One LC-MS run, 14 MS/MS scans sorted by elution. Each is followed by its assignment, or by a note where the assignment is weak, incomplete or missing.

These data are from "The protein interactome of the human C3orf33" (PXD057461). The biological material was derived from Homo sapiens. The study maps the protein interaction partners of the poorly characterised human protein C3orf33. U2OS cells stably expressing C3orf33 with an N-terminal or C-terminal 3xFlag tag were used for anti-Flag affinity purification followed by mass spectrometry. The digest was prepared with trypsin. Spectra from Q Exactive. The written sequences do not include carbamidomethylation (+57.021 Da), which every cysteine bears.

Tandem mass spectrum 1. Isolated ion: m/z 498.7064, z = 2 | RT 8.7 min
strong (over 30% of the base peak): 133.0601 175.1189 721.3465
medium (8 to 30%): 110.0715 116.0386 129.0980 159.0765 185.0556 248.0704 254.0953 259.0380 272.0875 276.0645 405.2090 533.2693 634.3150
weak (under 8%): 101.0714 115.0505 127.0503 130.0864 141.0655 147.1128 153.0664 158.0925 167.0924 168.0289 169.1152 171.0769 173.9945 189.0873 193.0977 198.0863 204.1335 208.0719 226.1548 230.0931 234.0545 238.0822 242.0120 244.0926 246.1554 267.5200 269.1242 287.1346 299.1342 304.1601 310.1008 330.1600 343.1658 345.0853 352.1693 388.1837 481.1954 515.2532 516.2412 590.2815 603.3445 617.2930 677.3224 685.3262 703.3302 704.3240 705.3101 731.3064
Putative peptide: DCSTQTER
Reliability: 0.99
Could also be: none in contention
Modifications: only the fixed ones
Backbone bonds with an ion: 6 of 7
Labelled peaks: 721.3465 y6 | 175.1189 y1 | 634.3150 y5 | 276.0645 b2 | 405.2090 y3 | 533.2693 y4 | 248.0704 a2 | 352.1693 y6-H2O++ | 516.2412 y4-NH3 | 703.3302 y6-H2O | 101.0714 immonium Q | 304.1601 y2 | 704.3240 y6-NH3 | 287.1346 y2-NH3 | 158.0925 y1-NH3 | 171.0769 ST-H2O internal | 515.2532 y4-H2O | 388.1837 y3-NH3 | 345.0853 b3-H2O | 617.2930 y5-NH3 | 189.0873 ST internal

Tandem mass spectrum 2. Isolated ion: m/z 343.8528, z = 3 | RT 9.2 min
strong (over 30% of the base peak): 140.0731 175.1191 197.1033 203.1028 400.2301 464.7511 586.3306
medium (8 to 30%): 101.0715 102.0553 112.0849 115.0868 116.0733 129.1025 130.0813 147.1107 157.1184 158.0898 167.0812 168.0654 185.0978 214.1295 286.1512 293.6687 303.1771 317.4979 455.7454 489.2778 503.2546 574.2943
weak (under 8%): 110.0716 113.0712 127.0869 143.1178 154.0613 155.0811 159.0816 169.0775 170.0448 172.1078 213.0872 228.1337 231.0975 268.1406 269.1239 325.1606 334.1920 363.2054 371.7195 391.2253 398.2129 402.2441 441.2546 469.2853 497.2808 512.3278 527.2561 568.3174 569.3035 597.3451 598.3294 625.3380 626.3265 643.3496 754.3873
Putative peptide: TEGRPSVQR
Reliability: 0.99
Could also be: none in contention
Modifications: none
Backbone bonds with an ion: 8 of 8
Labelled peaks: 400.2301 y7++ | 464.7511 y8++ | 586.3306 y5 | 175.1191 y1 | 203.1028 a2 | 293.6687 y5++ | 455.7454 y8-H2O++ | 303.1771 y2 | 102.0553 immonium E | 101.0715 immonium Q | 214.1295 GR internal | 489.2778 y4 | 286.1512 y2-NH3 | 158.0898 y1-NH3 | 402.2441 y3 | 569.3035 y5-NH3 | 568.3174 y5-H2O | 371.7195 y6++ | 231.0975 b2 | 363.2054 y6-NH3++ | 398.2129 GRPS internal | 391.2253 y7-H2O++ | 228.1337 VQ internal | 213.0872 b2-H2O

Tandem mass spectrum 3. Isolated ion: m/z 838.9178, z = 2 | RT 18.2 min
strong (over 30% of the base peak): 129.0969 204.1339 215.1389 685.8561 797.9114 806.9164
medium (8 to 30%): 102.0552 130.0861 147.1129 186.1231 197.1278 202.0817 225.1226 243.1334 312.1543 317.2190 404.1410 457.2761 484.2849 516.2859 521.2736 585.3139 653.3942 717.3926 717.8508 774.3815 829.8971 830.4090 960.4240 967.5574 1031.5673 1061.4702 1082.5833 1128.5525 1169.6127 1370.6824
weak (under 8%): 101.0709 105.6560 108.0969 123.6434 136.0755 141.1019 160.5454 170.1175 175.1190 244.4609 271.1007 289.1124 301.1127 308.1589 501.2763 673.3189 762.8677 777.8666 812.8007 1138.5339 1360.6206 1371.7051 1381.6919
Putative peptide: EISNSDGTRPVGM[Oxidation]LGK
Reliability: 0.99
Could also be: none in contention
Modifications: oxidation on M13
Backbone bonds with an ion: 8 of 15
Labelled peaks: 215.1389 a2 | 806.9164 precursor-CH4SO++ | 204.1339 y2 | 685.8561 y14-CH4SO++ | 717.8508 y14++ | 317.2190 y3 | 202.0817 SN internal | 147.1129 y1 | 960.4240 b9 | 1031.5673 y10 | 830.4090 precursor-NH3++ | 197.1278 PV internal | 829.8971 precursor-H2O++ | 243.1334 b2 | 225.1226 b2-H2O | 653.3942 y7-CH4SO | 186.1231 y2-H2O | 457.2761 y5-CH4SO | 484.2849 y10-CH4SO++ | 312.1543 b3-H2O | 130.0861 y1-NH3 | 717.3926 y7 | 774.3815 y15++ | 521.2736 y5 | 516.2859 y10++ | 404.1410 SNSD internal | 102.0552 a1 | 289.1124 SNS internal | 1360.6206 b13 | 1138.5339 b11-H2O | 271.1007 SNS-H2O internal

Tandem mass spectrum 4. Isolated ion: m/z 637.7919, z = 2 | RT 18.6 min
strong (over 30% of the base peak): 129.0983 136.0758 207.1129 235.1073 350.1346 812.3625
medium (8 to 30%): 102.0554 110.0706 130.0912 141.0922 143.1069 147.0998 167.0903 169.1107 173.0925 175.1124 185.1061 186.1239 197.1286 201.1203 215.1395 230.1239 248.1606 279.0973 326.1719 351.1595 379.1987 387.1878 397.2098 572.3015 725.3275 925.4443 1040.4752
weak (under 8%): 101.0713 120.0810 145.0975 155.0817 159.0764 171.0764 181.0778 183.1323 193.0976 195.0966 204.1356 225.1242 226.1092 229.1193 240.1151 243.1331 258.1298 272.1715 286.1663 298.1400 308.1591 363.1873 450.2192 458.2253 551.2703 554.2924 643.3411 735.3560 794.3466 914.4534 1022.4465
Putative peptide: AYDLSSSTSDTK
Reliability: 0.99
Could also be: none in contention
Modifications: none
Backbone bonds with an ion: 8 of 11
Labelled peaks: 136.0758 immonium Y | 207.1129 a2 | 350.1346 b3 | 812.3625 y8 | 235.1073 b2 | 1040.4752 y10 | 248.1606 y2 | 279.0973 YD internal | 725.3275 y7 | 925.4443 y9 | 450.2192 y4 | 794.3466 y8-H2O | 363.1873 y3 | 229.1193 DL internal | 551.2703 y5

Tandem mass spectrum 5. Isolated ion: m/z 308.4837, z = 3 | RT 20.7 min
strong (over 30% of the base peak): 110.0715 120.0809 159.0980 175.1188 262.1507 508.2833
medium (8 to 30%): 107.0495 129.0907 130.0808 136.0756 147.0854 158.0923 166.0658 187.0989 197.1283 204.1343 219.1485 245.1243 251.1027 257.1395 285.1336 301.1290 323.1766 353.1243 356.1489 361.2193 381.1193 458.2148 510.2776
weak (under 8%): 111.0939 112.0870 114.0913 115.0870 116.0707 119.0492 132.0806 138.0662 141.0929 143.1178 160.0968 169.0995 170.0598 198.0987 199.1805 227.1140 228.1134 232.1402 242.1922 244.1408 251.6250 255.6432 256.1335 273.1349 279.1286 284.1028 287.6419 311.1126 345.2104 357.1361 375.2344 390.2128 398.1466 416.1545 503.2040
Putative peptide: DYHFVSR
Reliability: 0.99
Could also be: none in contention
Modifications: none
Backbone bonds with an ion: 5 of 6
Labelled peaks: 262.1507 y2 | 110.0715 immonium H | 120.0809 immonium F | 508.2833 y4 | 175.1188 y1 | 323.1766 y5++ | 361.2193 y3 | 245.1243 y2-NH3 | 301.1290 YH internal | 136.0756 immonium Y | 158.0923 y1-NH3 | 285.1336 HF internal | 251.1027 a2 | 257.1395 HF-CO internal | 273.1349 YH-CO internal | 398.1466 b3-H2O | 112.0870 immonium R-NH3 | 416.1545 b3 | 244.1408 y2-H2O

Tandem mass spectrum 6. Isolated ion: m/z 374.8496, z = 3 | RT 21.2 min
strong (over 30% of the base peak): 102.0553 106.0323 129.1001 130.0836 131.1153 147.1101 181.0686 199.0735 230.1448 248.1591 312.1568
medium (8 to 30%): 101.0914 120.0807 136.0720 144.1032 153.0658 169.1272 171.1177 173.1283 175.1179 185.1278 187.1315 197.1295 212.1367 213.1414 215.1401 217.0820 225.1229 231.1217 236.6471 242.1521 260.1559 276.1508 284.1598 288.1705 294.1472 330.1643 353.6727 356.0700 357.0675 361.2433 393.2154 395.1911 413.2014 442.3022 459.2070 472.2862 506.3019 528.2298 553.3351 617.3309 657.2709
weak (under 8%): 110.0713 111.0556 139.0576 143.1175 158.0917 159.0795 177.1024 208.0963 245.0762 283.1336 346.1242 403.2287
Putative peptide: unidentified

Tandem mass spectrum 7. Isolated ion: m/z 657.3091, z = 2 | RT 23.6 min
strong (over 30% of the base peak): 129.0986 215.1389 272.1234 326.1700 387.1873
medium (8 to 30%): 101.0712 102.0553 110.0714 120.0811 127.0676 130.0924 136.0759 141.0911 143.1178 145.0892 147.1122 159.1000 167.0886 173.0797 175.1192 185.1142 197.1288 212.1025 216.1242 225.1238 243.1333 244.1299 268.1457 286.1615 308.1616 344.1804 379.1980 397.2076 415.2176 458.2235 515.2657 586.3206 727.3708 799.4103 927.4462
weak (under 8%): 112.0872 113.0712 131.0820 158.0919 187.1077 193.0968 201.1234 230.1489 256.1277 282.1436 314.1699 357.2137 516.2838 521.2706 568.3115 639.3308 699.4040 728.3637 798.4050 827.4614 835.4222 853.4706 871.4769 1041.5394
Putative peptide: no reliable match

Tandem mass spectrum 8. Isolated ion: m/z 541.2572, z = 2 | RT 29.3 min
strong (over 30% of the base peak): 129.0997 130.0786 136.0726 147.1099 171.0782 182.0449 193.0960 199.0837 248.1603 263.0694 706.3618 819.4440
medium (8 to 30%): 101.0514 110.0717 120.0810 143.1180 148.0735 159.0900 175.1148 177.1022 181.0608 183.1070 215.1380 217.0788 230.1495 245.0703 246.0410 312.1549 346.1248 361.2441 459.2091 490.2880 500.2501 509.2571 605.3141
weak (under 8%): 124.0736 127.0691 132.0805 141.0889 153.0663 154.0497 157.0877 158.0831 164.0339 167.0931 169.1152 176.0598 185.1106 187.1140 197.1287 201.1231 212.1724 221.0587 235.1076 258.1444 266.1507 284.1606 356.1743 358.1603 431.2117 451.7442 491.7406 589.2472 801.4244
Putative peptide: DM[Oxidation]LTDEITK
Reliability: 0.99
Could also be: none in contention
Modifications: oxidation on M2
Backbone bonds with an ion: 6 of 8
Labelled peaks: 263.0694 b2 | 819.4440 y7 | 706.3618 y6 | 248.1603 y2 | 459.2091 LTDE internal | 605.3141 y5 | 346.1248 TDE internal | 361.2441 y3 | 490.2880 y4 | 509.2571 precursor-CH4SO++ | 230.1495 y2-H2O | 312.1549 b3-CH4SO | 358.1603 DEI internal

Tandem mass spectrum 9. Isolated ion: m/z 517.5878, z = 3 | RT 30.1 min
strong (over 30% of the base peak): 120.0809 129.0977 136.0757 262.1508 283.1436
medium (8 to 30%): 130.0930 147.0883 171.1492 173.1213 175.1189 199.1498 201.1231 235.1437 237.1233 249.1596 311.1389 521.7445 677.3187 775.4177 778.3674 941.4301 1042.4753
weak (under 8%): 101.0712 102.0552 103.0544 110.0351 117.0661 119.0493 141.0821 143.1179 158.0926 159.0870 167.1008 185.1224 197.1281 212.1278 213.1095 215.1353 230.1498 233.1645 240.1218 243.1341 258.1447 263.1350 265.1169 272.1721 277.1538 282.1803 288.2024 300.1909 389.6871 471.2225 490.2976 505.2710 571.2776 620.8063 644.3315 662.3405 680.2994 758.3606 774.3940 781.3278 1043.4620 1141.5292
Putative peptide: FYVVTYTGDKDSR
Reliability: 0.99
Could also be: none in contention
Modifications: none
Backbone bonds with an ion: 9 of 12
Labelled peaks: 136.0757 immonium Y | 120.0809 immonium F | 283.1436 a2 | 262.1508 y2 | 778.3674 y7 | 237.1233 TY-CO internal | 1042.4753 y9 | 175.1189 y1 | 311.1389 b2 | 521.7445 y9++ | 677.3187 y6 | 201.1231 VT internal | 941.4301 y8 | 505.2710 y4 | 265.1169 TY internal | 471.2225 y8++ | 571.2776 y10++ | 680.2994 b12-NH3++ | 389.6871 y7++ | 282.1803 VVT-H2O internal | 300.1909 VVT internal | 158.0926 y1-NH3 | 620.8063 y11++

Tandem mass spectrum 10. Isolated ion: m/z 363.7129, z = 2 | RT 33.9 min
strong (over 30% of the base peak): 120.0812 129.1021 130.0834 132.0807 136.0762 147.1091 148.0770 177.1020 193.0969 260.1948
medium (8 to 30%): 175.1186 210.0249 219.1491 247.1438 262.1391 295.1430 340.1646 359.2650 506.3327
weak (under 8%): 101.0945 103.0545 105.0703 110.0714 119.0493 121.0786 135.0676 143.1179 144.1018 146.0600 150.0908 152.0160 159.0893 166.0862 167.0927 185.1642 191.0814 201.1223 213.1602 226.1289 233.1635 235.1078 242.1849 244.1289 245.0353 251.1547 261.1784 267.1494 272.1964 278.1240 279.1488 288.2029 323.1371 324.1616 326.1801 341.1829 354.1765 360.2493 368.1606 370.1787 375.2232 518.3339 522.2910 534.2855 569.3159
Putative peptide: no reliable match

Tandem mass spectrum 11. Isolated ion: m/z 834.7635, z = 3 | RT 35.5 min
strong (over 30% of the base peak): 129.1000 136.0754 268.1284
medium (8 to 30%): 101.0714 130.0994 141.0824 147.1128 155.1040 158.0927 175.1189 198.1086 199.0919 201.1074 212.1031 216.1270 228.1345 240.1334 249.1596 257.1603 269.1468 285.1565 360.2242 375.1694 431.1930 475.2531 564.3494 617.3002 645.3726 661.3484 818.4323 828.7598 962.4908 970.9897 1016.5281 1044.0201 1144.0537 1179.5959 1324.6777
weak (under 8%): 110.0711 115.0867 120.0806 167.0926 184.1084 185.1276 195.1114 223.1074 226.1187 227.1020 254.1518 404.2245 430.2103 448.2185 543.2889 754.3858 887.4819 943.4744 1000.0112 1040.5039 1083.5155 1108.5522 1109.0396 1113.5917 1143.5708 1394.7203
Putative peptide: no confident match

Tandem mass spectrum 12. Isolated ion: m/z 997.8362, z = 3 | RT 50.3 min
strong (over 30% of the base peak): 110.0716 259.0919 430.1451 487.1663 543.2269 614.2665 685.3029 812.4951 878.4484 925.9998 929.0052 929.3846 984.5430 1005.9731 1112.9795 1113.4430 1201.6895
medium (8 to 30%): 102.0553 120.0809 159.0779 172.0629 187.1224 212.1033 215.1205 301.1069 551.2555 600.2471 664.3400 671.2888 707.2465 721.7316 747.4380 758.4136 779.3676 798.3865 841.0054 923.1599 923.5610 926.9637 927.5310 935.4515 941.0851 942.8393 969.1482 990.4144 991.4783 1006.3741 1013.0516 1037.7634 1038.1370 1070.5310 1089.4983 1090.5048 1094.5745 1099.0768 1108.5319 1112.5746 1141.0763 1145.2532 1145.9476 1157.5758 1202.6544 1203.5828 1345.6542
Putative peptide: no confident match

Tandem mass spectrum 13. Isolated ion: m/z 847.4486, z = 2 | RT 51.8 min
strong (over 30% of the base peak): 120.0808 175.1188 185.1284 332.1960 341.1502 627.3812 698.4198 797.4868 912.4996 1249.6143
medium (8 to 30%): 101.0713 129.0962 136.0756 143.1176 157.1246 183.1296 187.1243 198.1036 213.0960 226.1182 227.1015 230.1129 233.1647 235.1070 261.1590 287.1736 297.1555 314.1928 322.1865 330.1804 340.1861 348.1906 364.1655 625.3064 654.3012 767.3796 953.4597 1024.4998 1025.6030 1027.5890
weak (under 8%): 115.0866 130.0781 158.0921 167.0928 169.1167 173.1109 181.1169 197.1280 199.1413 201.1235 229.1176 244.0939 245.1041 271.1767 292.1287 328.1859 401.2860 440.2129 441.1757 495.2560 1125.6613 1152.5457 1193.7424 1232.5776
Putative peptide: AIFLPQAWLAYMNR
Reliability: 0.99
Could also be: none in contention
Modifications: none
Backbone bonds with an ion: 9 of 13
Labelled peaks: 120.0808 immonium F | 1249.6143 y10 | 185.1284 b2 | 332.1960 b3 | 175.1188 y1 | 136.0756 immonium Y | 348.1906 LAY internal | 1024.4998 y8 | 101.0713 immonium Q | 953.4597 y7 | 297.1555 PQA internal | 654.3012 y5 | 625.3064 y10++ | 767.3796 y6 | 158.0921 y1-NH3 | 1152.5457 y9 | 1232.5776 y10-NH3

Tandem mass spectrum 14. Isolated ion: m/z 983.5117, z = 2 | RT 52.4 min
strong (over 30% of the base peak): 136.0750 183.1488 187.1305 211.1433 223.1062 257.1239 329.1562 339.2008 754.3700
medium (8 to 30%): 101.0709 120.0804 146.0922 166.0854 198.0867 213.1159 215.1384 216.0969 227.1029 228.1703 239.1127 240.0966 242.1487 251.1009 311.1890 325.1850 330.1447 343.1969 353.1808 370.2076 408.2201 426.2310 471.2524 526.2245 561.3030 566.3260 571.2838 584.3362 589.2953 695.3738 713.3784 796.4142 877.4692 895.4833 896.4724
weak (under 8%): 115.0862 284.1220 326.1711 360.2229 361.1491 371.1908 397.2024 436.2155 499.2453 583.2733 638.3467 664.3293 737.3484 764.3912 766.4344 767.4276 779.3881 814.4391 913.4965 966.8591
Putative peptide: TIQQLETVLGEPLQSYF
Reliability: 0.99
Could also be: none in contention
Modifications: none
Backbone bonds with an ion: 9 of 16
Labelled peaks: 339.2008 PLQ internal | 136.0750 immonium Y | 754.3700 y6 | 101.0709 immonium Q | 426.2310 PLQS internal | 120.0804 immonium F | 166.0854 y1 | 584.3362 b5 | 343.1969 b3 | 895.4833 b8-H2O | 471.2524 b4 | 566.3260 b5-H2O | 796.4142 b7-H2O | 370.2076 IQQ internal | 526.2245 y4-H2O | 215.1384 b2 | 353.1808 QLE-H2O internal | 713.3784 b6 | 896.4724 b8-NH3 | 589.2953 PLQSY internal | 695.3738 b6-H2O | 325.1850 b3-H2O | 499.2453 QQLE internal | 326.1711 b3-NH3 | 737.3484 y6-NH3 | 371.1908 QLE internal | 913.4965 b8 | 814.4391 b7 | 284.1220 GEP internal